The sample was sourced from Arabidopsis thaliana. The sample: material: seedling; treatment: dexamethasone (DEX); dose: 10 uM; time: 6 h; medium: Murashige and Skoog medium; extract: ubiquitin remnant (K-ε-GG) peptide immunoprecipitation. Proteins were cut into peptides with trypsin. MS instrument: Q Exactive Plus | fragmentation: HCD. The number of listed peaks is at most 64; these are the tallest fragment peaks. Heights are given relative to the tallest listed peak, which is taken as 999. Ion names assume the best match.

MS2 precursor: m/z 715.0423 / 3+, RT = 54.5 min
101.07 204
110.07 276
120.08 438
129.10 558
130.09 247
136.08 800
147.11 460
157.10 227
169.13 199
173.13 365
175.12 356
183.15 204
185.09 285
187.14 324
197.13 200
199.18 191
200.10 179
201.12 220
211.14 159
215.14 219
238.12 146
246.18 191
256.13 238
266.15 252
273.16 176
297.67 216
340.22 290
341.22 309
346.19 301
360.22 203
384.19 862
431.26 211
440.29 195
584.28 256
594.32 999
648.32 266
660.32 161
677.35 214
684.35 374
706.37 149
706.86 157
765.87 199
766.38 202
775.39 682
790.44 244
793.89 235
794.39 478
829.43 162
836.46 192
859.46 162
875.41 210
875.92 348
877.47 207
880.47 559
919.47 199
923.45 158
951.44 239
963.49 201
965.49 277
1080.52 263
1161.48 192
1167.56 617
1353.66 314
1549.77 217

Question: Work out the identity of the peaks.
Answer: y1 = 147.11, y2 = 246.18, y3 = 360.22, y4 = 431.26, y5^2+ = 297.67, y6 = 836.46, y7 = 965.49, y8 = 1080.52, y9 = 1167.56, y9^2+ = 584.28, y11 = 1353.66, y15^2+ = 880.47, b2 = 185.09, b3 = 256.13, b4 = 384.19, b6 = 594.32, b8 = 790.44, b9 = 877.47, b14 = 1549.77, b14^2+ = 775.39, y1-H2O = 129.10, y1-NH3 = 130.09, b3-H2O = 238.12, b9-H2O = 859.46, b14-H2O^2+ = 766.38, a2 = 157.10, int(PV-CO) = 169.13, int(PL-CO) = 183.15, int(PV) = 197.13, int(AQ) = 200.10, int(PL) = 211.14, imm. Q = 101.07, imm. Y = 136.08

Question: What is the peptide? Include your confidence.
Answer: PSAQPLPVSVSDEK(+114.04)YANVK
Confidence: confident, 99%

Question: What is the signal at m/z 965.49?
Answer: Ion: y7. m/z: 965.49. Corresponds to the last 7 residues (EKYANVK), charge 1+.